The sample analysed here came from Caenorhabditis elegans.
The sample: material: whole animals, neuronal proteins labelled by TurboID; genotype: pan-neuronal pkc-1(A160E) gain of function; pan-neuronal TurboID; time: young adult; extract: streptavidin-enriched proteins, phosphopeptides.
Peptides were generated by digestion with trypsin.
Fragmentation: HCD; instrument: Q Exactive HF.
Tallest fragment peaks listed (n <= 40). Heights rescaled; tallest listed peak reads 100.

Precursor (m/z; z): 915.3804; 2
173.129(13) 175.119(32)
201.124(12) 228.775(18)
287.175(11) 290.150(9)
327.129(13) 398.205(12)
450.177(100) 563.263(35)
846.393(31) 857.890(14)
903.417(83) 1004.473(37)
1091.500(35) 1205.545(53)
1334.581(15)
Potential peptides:
1) SIS(ph)QENSTGPWIC(cam)DR	0.95
Modified residues: phosphorylation on S3 and carbamidomethylation on C13; Chemical formula: C72H113N22O30PS; Theoretical neutral mass: 1828.7451 Da; Bond coverage: 11 of 14; Residues whose order the peaks leave open: S1-I2, S3-Q4, P10-W11
Annotated peaks: 175.119 -> y1; 290.150 -> y2; 450.177 -> y3; 563.263 -> y4; 846.393 -> y6; 903.417 -> y7; 1004.473 -> y8; 1091.500 -> y9; 1205.545 -> y10; 1334.581 -> y11; 201.124 -> b2; 398.205 -> b4-H3PO4; 173.129 -> a2